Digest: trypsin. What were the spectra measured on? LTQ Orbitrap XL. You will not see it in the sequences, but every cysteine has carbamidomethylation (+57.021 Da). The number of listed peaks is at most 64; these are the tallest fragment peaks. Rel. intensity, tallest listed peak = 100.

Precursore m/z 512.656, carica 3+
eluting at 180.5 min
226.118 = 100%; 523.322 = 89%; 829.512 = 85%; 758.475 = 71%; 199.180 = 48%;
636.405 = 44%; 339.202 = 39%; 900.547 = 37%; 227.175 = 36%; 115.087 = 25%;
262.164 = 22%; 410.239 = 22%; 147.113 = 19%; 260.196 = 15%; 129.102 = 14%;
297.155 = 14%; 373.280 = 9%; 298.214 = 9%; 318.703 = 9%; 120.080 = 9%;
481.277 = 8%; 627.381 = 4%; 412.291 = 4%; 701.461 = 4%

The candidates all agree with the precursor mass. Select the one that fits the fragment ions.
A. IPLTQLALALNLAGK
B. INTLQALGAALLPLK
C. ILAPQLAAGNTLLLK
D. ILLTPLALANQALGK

It's C: ILAPQLAAGNTLLLK.

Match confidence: firm
Ions assigned:
129.10 → y1-H2O
147.11 → y1
199.18 → a2
226.12 → internal-PQ
227.18 → b2
260.20 → y2
297.16 → internal-APQ
298.21 → b3
339.20 → internal-PQL
373.28 → y3
410.24 → internal-LAPQ
481.28 → internal-PQLAA
523.32 → b5
636.41 → b6
758.48 → y7
829.51 → y8
900.55 → y9